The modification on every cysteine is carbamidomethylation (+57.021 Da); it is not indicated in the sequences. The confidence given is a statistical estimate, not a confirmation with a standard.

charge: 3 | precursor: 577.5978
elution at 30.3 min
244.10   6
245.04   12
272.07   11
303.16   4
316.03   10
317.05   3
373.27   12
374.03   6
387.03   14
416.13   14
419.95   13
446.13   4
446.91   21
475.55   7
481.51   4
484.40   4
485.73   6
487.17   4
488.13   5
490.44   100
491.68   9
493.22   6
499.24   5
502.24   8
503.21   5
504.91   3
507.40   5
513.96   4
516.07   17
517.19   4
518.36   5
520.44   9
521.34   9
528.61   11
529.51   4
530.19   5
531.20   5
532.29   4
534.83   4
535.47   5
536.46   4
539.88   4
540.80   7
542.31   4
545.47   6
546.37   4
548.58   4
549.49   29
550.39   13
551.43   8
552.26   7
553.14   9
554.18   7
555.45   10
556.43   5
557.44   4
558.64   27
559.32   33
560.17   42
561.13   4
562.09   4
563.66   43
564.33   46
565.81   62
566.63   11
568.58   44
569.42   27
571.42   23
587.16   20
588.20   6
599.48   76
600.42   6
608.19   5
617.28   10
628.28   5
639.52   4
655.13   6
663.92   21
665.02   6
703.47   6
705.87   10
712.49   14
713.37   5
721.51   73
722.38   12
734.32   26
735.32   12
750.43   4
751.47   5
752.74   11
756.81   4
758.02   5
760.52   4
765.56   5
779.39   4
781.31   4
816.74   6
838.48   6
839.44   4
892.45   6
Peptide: ECDEAFSFKSNLQR
Probability correct: 99%
Elemental formula: C73H111N21O26S; Share of listed intensity explained: 39%; Cleavages seen: 10 of 13; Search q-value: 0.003; Peptide ends: one end was not made by the enzyme
Identified fragments:
b2-H2O: 272.07
y2: 303.16
y6++: 373.27
b3-H2O: 387.03
y3: 416.13
y7++: 446.91
y8++: 490.44
b4-H2O: 516.07
b4-H2O iso1: 517.19
y9++: 563.66
b5-H2O: 587.16
b5-H2O iso1: 588.20
y10++: 599.48
y5: 617.28
y11++: 663.92
b12-H2O++: 705.87
y12++: 721.51
b6-H2O: 734.32
b6-H2O iso1: 735.32
y7: 892.45

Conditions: Experimental condition: run type: standard; material: synthetic tryptic peptide pool. The measurements used Orbitrap Fusion ETD as the mass spectrometer and CID for fragmentation. Fragments were measured at unit resolution, so match them within 0.5 m/z. Origin: chemical peptide synthesis.